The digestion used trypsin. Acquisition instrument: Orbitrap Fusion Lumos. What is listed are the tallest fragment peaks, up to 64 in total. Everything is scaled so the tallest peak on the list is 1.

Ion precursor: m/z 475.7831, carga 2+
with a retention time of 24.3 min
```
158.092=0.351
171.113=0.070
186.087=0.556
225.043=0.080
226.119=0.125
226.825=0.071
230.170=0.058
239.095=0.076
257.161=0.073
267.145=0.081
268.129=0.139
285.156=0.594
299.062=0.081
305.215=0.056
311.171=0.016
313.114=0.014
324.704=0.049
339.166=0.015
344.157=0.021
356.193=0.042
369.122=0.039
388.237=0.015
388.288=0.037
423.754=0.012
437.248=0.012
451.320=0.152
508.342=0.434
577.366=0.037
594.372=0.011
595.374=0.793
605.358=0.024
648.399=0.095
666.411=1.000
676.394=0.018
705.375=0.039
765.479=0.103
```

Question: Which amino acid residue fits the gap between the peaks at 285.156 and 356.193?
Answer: Gap: 71.037 | Match: alanine (A) | Residue mass: 71.037

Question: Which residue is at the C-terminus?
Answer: The residue is lysine (K).

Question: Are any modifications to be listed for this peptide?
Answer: Yes, the peptide is modified: a TMTpro tag on K7.

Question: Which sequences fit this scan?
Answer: NAVASGK[TMTpro] [99%]

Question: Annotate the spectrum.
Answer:
451.32 → y1
508.34 → y2
595.37 → y3
666.41 → y4
765.48 → y5
186.09 → b2
285.16 → b3
356.19 → b4
577.37 → y3-H2O
648.40 → y4-H2O
324.70 → y4-H2O(2+)
267.15 → b3-H2O
268.13 → b3-NH3
339.17 → b4-NH3
158.09 → a2
257.16 → a3
171.11 → AV internal
305.22 → tag ion

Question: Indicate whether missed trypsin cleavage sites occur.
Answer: None.

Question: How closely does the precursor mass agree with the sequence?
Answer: Calculated m/z 475.7831 implies an error of -0.1 ppm.